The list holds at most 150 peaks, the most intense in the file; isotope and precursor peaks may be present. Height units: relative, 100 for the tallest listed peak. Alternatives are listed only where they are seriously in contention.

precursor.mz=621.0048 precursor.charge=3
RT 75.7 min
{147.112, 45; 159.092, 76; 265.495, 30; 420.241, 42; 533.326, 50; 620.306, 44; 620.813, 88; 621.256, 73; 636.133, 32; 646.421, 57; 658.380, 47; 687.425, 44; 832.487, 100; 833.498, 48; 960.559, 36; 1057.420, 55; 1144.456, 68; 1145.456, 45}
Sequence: TTGATLINEQWLLTTAK (confidence 0.90)
Modified residues: none | Formula: C83H137N21O27 | Monoisotopic mass: 1859.9993 Da | Precursor mass error: -3.6 ppm | Explained intensity: 51% | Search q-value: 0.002 | Residues the ladder does not order: T1-I7, N8-E9, T14-A16
Labelled peaks: 147.112 y1, 420.241 y4, 533.326 y5, 646.421 y6, 832.487 y7, 960.559 y8, 658.380 b7, 159.092 W immonium, 833.498 y7 13C

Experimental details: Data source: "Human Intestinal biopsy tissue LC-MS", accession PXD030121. Material from Homo sapiens was analysed. Experimental condition: material: colon biopsy tissue; clinical group: severe ulcerative colitis; treatment: none (no infliximab history). Proteolytic enzyme: trypsin. The instrument in this experiment was Orbitrap Exploris 480; ions were fragmented by HCD.